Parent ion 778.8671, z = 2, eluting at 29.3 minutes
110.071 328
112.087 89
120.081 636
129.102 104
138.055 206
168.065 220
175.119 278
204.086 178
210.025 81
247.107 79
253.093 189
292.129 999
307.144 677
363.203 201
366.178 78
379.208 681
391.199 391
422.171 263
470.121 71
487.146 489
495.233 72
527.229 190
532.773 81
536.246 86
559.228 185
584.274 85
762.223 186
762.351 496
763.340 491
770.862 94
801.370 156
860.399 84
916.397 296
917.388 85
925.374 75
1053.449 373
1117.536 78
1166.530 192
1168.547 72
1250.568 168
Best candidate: SGFVLHDNKHDC[+57.0215]K (confidence 0.99)
Modified residues: carbamidomethylation on C12
Mass error: -0.3 ppm
Protein's organism: Homo sapiens
Precursor neutral mass: 1555.720 Da
Residues the ladder does not order: S1-F3, N8-K9, C12-K13
Ions assigned: immonium H at 110.071; immonium F at 120.081; y1-H2O+ at 129.102; HD internal at 253.093; b3+ at 292.129; y2+ at 307.144; a4+ at 363.203; LHD internal at 366.178; b4+ at 391.199; y3+ at 422.171; HDNK internal at 495.233; y8++ at 527.229; y4+ at 559.228; y6+ at 801.370; y7+ at 916.397; y8+ at 1053.449; b10-H2O+ at 1117.536; y9+ at 1166.530; b11+ at 1250.568

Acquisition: organism=Homo sapiens. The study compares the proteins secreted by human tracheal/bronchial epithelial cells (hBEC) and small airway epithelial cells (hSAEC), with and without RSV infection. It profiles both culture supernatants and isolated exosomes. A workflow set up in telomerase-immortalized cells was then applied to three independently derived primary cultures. Cleavage enzyme: trypsin. Peptides were fragmented with HCD.